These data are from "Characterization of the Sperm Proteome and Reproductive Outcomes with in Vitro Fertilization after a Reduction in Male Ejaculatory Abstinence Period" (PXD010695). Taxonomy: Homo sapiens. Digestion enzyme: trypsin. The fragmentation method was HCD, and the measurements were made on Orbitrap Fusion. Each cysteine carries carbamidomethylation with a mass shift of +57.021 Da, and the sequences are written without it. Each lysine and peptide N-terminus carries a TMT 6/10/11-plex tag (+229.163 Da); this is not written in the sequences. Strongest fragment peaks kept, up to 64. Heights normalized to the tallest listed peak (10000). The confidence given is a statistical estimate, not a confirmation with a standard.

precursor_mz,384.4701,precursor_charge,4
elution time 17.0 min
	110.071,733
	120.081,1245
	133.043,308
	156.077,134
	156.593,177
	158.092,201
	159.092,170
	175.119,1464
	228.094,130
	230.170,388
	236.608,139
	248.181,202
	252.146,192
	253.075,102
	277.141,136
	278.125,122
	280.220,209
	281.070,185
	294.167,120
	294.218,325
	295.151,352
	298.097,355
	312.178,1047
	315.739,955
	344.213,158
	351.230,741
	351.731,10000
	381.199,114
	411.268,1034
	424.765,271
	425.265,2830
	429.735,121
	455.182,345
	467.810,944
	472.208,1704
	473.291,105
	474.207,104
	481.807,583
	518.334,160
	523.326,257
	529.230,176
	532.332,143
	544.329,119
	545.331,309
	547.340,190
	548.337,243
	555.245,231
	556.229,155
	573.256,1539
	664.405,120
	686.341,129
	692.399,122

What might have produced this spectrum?
KDFLTCHR, probability 99%

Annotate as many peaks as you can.
110.071 is imm. H; 120.081 is imm. F; 133.043 is imm. C(cam); 156.593 is y2^2+; 158.092 is y1-NH3; 175.119 is y1; 228.094 is y3-NH3^2+; 230.170 is tag ion; 236.608 is y3^2+; 278.125 is y4-H2O^2+; 294.167 is y2-H2O; 294.218 is b1^2+; 295.151 is y2-NH3; 298.097 is int(CH); 312.178 is y2; 351.731 is b2^2+; 425.265 is b3^2+; 455.182 is y3-NH3; 472.208 is y3; 473.291 is b4-NH3^2+; 481.807 is b4^2+; 523.326 is b5-H2O^2+; 532.332 is b5^2+; 555.245 is y4-H2O; 556.229 is y4-NH3; 573.256 is y4; 686.341 is y5

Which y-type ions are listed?
y1, y2, y3, y4 and y5.

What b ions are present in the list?
b1, b2, b3, b4 and b5.

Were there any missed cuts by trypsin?
Missed cleavages: 1; C-terminal to K1.